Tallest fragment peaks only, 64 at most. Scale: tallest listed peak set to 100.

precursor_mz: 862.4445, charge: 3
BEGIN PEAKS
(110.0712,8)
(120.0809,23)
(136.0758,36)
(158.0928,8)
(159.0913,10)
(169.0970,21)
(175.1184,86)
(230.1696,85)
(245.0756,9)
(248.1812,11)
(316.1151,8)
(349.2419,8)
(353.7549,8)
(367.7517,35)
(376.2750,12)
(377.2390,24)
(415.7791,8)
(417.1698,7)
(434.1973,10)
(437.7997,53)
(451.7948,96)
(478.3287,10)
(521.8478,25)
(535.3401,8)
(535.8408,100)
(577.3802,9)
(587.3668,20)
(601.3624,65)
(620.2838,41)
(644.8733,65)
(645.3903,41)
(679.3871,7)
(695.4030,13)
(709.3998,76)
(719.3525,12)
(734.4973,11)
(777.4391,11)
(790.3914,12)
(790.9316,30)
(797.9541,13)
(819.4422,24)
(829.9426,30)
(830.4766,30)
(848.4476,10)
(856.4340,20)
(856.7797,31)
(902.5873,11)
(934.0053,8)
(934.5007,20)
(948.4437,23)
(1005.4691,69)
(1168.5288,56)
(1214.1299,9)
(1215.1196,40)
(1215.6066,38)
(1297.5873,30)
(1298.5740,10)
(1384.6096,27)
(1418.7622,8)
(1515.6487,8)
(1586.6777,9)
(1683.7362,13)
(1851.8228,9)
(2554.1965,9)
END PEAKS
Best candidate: (tmt)-FK(tmt)PAPAMSEYGGTAVWSGDR - secure
Mods: a TMT 6/10/11-plex tag on the N-terminus and a TMT 6/10/11-plex tag on K2 | Formula: C111[13C]8H179N27[15N]2O33S | Calculated mass: 2584.3150 Da | Precursor mass error: -1.3 ppm | Share of listed intensity explained: 71% | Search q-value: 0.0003 | Neutral mass: 2584.312 Da
What each peak is: 120.0809 immonium F | 136.0758 immonium Y | 158.0928 y1-NH3+ | 159.0913 immonium W | 169.0970 int PA | 175.1184 y1+ | 230.1696 cleaved tag | 349.2419 a1+ | 367.7517 b2++ | 377.2390 b1+ | 417.1698 y4-NH3+ | 434.1973 y4+ | 451.7948 b4++ | 535.8408 b6++ | 601.3624 b7++ | 620.2838 y5+ | 644.8733 b8++ | 709.3998 b9++ | 719.3525 y6+ | 734.4973 b2+ | 790.3914 y7+ | 790.9316 b10++ | 819.4422 b11++ | 856.4340 prec-H2O+++ | 856.7797 prec-NH3+++ | 902.5873 b4+ | 934.0053 b14++ | 948.4437 y9+ | 1005.4691 y10+ | 1168.5288 y11+ | 1297.5873 y12+ | 1384.6096 y13+ | 1515.6487 y14+ | 1586.6777 y15+ | 1683.7362 y16+ | 1851.8228 y18+

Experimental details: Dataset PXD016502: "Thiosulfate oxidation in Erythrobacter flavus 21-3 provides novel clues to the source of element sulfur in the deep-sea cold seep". This one is from Qipengyuania flava. Sample details: strain: 21-3; genome: CP032228; material: cells; genotype: wild type; medium: 2216E marine broth in artificial seawater. Enzymatic digestion was performed using trypsin. Fragment spectra were generated by HCD and measured on Q Exactive Plus.